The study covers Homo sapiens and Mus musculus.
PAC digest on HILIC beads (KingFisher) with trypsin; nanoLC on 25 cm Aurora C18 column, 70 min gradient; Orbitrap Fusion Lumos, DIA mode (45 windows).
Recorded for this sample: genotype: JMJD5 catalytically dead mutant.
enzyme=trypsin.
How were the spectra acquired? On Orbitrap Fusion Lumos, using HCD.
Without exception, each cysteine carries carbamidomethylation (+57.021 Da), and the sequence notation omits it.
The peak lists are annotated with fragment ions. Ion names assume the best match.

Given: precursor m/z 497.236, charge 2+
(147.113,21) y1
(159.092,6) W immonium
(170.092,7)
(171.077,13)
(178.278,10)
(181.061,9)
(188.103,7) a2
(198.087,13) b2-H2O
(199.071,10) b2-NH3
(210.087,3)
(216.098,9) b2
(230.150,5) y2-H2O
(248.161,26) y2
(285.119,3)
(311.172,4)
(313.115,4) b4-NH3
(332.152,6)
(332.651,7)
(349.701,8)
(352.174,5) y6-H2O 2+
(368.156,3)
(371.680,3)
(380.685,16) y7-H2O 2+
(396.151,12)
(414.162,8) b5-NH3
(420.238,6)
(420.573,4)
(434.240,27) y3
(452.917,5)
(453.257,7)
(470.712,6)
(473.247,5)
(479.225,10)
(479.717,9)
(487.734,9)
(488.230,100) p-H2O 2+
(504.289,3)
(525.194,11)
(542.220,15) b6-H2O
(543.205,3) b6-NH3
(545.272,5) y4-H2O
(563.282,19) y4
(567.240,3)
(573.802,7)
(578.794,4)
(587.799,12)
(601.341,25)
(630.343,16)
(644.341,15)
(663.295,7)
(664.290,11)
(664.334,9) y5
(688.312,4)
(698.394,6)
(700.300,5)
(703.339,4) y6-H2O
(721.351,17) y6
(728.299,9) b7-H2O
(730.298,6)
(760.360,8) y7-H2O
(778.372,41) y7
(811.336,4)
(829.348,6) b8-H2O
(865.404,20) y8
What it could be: {"QSGGTEWTK": "99%"}
Elemental formula: C42H64N12O16 | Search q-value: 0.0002 | Measured neutral mass: 992.457 Da | Order taken from the database: none